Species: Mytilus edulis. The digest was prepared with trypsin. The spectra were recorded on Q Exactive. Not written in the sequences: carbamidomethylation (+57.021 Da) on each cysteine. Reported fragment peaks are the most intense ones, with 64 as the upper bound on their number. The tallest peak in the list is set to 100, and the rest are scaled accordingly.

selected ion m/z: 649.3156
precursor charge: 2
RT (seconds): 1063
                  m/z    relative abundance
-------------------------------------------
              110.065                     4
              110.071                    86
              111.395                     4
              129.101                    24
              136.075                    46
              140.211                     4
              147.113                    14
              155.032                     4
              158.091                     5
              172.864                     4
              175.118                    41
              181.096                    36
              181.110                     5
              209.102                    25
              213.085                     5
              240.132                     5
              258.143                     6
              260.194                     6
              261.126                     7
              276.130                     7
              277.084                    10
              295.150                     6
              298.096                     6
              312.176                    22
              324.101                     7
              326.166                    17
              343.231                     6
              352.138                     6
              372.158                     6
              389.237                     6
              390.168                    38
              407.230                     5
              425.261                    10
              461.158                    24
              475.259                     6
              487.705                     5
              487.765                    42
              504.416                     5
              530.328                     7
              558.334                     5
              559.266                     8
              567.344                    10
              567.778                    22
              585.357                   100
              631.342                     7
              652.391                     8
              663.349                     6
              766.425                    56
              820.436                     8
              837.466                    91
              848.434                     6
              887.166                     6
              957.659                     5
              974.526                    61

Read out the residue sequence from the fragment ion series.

Given a precursor m/z of 649.3156 and a charge of 2+, the neutral mass equals 1296.617 Da.

With water plus a proton (19.018) as the starting point, the y ladder from the C-terminus reads:
y1 175.118: +156.100 = R
y2 312.176: +137.058 = H
y3 425.261: +113.085 = L/I
y5 652.391: +227.130 = a gap, perhaps A + R, or L/I + N, or Q + V
y6 766.425: +114.034 = N
y7 837.466: +71.041 = A
y8 974.526: +137.060 = H
Step from the last y ion to MH+: 323.10 = a gap, perhaps C(+57.02) + Y

b ladder (N-terminus first), start = proton (1.007):
b2 324.101: +323.094 = a gap, perhaps C(+57.02) + Y
b3 461.158: +137.057 = H

That gives {323.094}HAN{227.130}LHR; these steps do not settle the rest. L is written for L/I.

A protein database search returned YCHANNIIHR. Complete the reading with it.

YC[Carbamidomethyl] accounts for the 323.094 gap (calc. 323.094).
NI accounts for the 227.130 gap (calc. 227.127).
Its calculated mass is 1296.615 Da, and the precursor gives 1296.617.

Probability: 0.99
Peaks accounted for:
m/z 110.071: immonium H
m/z 136.075: immonium Y
m/z 158.091: y(1)-NH3
m/z 175.118: y(1)
m/z 181.110: HA-CO internal
m/z 209.102: HA internal
m/z 295.150: y(2)-NH3
m/z 298.096: CH internal
m/z 312.176: y(2)
m/z 324.101: b(2)
m/z 425.261: y(3)
m/z 461.158: b(3)
m/z 487.765: y(8)++
m/z 559.266: y(9)-NH3++
m/z 567.778: y(9)++
m/z 652.391: y(5)
m/z 766.425: y(6)
m/z 820.436: y(7)-NH3
m/z 837.466: y(7)
m/z 974.526: y(8)